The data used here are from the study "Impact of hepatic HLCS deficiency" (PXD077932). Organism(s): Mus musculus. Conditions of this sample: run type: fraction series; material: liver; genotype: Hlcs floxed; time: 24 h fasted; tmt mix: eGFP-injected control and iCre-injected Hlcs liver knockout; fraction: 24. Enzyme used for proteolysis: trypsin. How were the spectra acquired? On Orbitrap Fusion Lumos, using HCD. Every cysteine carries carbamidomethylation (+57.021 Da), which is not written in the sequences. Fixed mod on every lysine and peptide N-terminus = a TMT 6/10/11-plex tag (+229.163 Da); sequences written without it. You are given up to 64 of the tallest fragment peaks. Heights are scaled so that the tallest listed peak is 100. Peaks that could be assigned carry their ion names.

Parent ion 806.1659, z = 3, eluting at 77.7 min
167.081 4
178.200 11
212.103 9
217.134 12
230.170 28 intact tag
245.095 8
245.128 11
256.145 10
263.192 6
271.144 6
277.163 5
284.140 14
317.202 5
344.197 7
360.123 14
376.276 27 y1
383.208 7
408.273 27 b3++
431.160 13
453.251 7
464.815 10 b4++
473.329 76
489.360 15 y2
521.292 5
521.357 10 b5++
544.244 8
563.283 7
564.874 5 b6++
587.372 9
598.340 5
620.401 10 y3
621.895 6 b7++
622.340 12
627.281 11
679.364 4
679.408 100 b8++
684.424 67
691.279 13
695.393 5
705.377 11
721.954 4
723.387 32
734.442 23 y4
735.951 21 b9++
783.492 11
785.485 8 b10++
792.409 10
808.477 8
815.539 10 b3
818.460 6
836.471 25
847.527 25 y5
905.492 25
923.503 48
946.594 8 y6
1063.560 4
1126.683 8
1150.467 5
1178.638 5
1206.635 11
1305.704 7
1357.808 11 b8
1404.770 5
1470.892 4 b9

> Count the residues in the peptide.
The peptide is 15 residues long.

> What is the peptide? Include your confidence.
KLDILSNDLVINMLK
P(correct): 99%

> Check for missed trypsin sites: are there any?
Uncut after K1; total 1.

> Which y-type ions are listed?
y1, y2, y3, y4, y5 and y6.